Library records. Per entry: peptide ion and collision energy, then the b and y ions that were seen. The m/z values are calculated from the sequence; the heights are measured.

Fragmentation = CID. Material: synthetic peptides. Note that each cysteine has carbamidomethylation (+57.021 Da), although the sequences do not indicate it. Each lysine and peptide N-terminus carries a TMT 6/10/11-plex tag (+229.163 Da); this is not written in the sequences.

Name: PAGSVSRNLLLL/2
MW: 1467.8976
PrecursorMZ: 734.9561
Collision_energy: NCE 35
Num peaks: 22
245.186 10 y2
398.260 90 b2
442.761 90 b7 2+
455.282 40 b3
499.783 130 b8 2+
542.314 160 b4
556.325 270 b9 2+
585.397 10 y5
612.867 999 b10 2+
641.382 80 b5
669.409 969 b11 2+
728.414 20 b6
741.498 20 y6
828.530 50 y7
884.515 20 b7
927.599 40 y8
998.558 10 b8
1014.631 40 y9
1071.652 120 y10
1111.642 20 b9
1142.689 50 y11
1224.726 90 b10

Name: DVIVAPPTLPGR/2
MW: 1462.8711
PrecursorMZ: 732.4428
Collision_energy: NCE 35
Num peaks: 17
329.193 80 y3
345.197 370 b1
442.277 30 y4
444.266 480 b2
543.325 20 y5
557.350 619 b3
640.378 60 y6
656.418 999 b4
737.430 250 y7
808.468 519 y8
824.508 20 b6
907.536 519 y9
1020.620 360 y10
1022.608 40 b8
1119.688 200 y11
1135.692 60 b9
1289.767 10 b11

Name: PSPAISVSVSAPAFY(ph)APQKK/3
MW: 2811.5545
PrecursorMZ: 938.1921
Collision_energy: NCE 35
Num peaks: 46
327.223 20 b1
367.270 90 y2 2+
376.276 250 y1
414.255 80 b2
431.300 10 y3 2+
479.826 330 y4 2+
511.308 40 b3
515.345 200 y5 2+
582.345 180 b4
636.859 90 y6 2+
695.429 390 b5
710.394 290 y7 2+
733.534 120 y2
745.912 400 y8 2+
782.461 230 b6
794.439 999 y9 2+
829.957 160 y10 2+
861.592 130 y3
873.473 310 y11 2+
881.529 320 b7
923.007 310 y12 2+
958.645 599 y4
966.523 130 y13 2+
968.561 180 b8
1016.058 130 y14 2+
1029.682 310 y5
1059.574 100 y15 2+
1067.630 250 b9
1116.116 60 y16 2+
1151.634 60 y17 2+
1154.662 360 b10
1200.161 170 y18 2+
1219.150 180 b19 2+
1225.699 599 b11
1243.677 80 y19 2+
1272.712 160 y6
1322.752 30 b12
1393.789 110 b13
1419.780 110 y7
1490.817 120 y8
1540.857 20 b14
1587.870 260 y9
1658.907 20 y10
1745.939 30 y11
1783.887 40 b15
1854.924 50 b16

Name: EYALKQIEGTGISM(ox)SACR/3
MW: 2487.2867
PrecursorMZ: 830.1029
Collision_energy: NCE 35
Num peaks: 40
335.150 10 y2
359.213 120 b1
406.187 20 y3
493.219 50 y4
499.723 20 y9 2+
522.276 70 b2
528.234 10 y10 2+
532.331 240 b5 2+
592.755 10 y11 2+
593.313 110 b3
596.361 400 b6 2+
640.254 40 y5
649.297 10 y12 2+
652.903 410 b7 2+
706.397 110 b4
713.327 20 y13 2+
717.424 999 b8 2+
727.286 100 y6
745.935 210 b9 2+
796.458 410 b10 2+
840.370 20 y7
881.511 360 b12 2+
891.956 50 y14 2+
897.392 80 y8
925.027 100 b13 2+
948.498 60 y15 2+
984.016 60 y16 2+
998.439 70 y9
1042.061 30 b15 2+
1055.461 230 y10
1063.655 50 b5
1065.548 150 y17 2+
1077.579 60 b16 2+
1157.595 120 b17 2+
1184.503 140 y11
1191.714 30 b6
1297.588 50 y12
1304.798 20 b7
1425.646 30 y13
1433.840 20 b8